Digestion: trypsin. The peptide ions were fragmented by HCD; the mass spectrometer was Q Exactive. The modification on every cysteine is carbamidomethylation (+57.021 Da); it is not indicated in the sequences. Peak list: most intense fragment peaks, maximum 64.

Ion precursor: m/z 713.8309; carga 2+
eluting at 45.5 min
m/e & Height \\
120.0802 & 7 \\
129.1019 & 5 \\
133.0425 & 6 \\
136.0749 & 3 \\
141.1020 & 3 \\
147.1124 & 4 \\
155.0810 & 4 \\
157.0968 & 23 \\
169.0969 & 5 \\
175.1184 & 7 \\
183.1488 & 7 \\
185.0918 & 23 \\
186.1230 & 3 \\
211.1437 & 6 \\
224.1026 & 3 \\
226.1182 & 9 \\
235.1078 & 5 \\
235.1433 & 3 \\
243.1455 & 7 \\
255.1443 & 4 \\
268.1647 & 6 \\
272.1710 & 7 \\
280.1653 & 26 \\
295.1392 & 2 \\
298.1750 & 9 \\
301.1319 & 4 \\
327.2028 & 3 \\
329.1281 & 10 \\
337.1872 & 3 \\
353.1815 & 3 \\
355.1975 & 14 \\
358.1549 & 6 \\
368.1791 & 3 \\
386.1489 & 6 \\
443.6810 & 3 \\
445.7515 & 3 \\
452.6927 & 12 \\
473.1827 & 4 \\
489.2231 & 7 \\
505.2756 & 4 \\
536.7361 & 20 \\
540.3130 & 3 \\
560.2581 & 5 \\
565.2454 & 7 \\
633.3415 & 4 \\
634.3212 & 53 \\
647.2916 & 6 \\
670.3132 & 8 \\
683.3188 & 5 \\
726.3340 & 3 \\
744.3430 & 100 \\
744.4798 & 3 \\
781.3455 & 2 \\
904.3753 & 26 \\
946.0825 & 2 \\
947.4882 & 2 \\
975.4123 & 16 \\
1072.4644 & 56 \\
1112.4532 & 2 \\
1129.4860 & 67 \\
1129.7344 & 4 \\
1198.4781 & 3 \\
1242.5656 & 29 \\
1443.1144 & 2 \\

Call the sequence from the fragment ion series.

The precursor ion at m/z 713.8309 carries charge 2+, so its neutral mass is 1425.647 Da.

We read the y series from the C-terminus, starting from water plus a proton (19.018):
y1 175.1184: +156.1006 = R
y2 272.1710: +97.0526 = P
y4 489.2231: +217.0521 = a mass that would fit C(+57.02) + G
y5 560.2581: +71.0350 = A
y6 647.2916: +87.0335 = S
y7 744.3430: +97.0514 = P
y8 904.3753: +160.0323 = C(+57.02)
y9 975.4123: +71.0370 = A
y10 1072.4644: +97.0521 = P
y11 1129.4860: +57.0216 = G
y12 1242.5656: +113.0796 = L/I
Difference between MH+ and the last y ion: 184.09 = a mass that would fit P + S

b ions: N-terminus first, starting mass one proton (1.007):
b2 185.0918: +184.0845 = a mass that would fit P + S
b3 298.1750: +113.0832 = L/I
b4 355.1975: +57.0225 = G
b? 683.3188: +328.1213 = a gap of unknown composition

So far the sequence reads [184.0845]LGPACPSA[217.0521]PR, with masses in place of the unread parts. L is written for L/I.

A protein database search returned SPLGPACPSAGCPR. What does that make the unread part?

Gap 184.0845 -> SP (184.085)
Gap 217.0521 -> GC(cam) (217.052)
Peptide mass: 1425.649 Da (calculated).

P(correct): 0.99
Marked peaks:
y7: 744.3430
y11: 1129.4860
y10: 1072.4644
y12: 1242.5656
b3-H2O: 280.1653
y8: 904.3753
a2: 157.0968
b2: 185.0918
y10++: 536.7361
y9: 975.4123
b4: 355.1975
y8++: 452.6927
int. PAC: 329.1281
b3: 298.1750
int. GPA: 226.1182
y13++: 670.3132
y2: 272.1710
y1: 175.1184
int. PL-CO: 183.1488
y11++: 565.2454
y4: 489.2231
y6: 647.2916
imm(C(cam)): 133.0425
int. PLG: 268.1647
int. GPAC: 386.1489
int. PL: 211.1437
y5: 560.2581
b7: 683.3188
int. PA: 169.0969
int. GP: 155.0810
int. PSAGC: 473.1827
b6-H2O: 505.2756
y2-NH3: 255.1443
b4-H2O: 337.1872
a4: 327.2028
int. PA-CO: 141.1020
y7-H2O: 726.3340
y8-H2O++: 443.6810
y11-NH3: 1112.4532